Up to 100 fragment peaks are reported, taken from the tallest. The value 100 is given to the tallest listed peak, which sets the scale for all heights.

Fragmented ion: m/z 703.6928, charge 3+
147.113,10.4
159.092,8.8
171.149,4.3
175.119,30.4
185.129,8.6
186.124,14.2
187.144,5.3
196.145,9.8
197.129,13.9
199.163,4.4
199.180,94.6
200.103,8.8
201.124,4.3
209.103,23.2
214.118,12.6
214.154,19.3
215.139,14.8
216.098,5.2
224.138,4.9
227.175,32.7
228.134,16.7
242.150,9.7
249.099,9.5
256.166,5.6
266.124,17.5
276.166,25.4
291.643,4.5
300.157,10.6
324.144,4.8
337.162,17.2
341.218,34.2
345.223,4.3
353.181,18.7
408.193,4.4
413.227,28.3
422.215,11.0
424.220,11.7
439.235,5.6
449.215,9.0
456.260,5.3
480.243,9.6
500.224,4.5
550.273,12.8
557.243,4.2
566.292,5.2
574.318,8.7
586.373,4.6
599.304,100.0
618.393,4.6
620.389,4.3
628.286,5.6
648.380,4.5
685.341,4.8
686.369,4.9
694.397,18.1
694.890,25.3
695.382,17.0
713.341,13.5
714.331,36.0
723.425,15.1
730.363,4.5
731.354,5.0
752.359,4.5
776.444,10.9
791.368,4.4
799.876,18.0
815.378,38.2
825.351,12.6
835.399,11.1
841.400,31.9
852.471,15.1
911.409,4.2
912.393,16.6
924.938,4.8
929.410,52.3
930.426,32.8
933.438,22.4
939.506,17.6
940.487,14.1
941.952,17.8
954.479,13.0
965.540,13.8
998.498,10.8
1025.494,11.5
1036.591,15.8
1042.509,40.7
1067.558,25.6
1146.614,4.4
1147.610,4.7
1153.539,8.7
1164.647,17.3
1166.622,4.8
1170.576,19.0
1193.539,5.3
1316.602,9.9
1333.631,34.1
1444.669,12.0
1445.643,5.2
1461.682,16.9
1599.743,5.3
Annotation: 175.119: y_1+ +R | 276.166: y_2+ +T | 413.227: y_3+ +H | 599.304: y_4+ +W | 300.157: y_4++ | 714.331: y_5+ +D | 815.378: y_6+ +T | 408.193: y_6++ | 929.410: y_7+ +N | 1042.509: y_8+ +L | 1170.576: y_9+ +Q | 1333.631: y_10+ +Y | 1461.682: y_11+ +Q | 731.354: y_11++ | 799.876: y_12++ +H | 835.399: y_13++ +A | 941.952: y_15++ +NV | 998.498: y_16++ +L | 227.175: b_2+ +LL | 341.218: b_3+ +N | 648.380: b_6+ +VAH | 776.444: b_7+ +Q | 939.506: b_8+ +Y | 1067.558: b_9+ +Q | 291.643: y_4-NH3++ | 911.409: y_7-H2O+ | 912.393: y_7-NH3+ | 1025.494: y_8-NH3+ | 1153.539: y_9-NH3+ | 1316.602: y_10-NH3+ | 1444.669: y_11-NH3+ | 791.368: y_12-NH3++ | 933.438: y_15-NH3++ | 199.180: a_2+ | 620.389: a_6+ | 186.124: int(NV-CO) | 209.103: int(AH) | 214.118: int(NV) | 214.154: int(QL-CO) | 216.098: int(NT) | 228.134: int(LN) | 242.150: int(QL) | 266.124: int(HQ) | 324.144: int(WH) | 337.162: int(AHQ) | 422.215: int(NVAH) | 500.224: int(AHQY) | 557.243: int(HQYQ) | 159.092: imm(W)
Rank 1: LLNVAHQYQLNTDWHTR
Conf.: secure, 99%
Modified residues: none; Calculated mass: 2108.0552 Da; Neutral mass: 2108.057 Da; Order not shown by the fragments: none

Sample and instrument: Cleavage enzyme: trypsin. The peptides were measured on Q Exactive.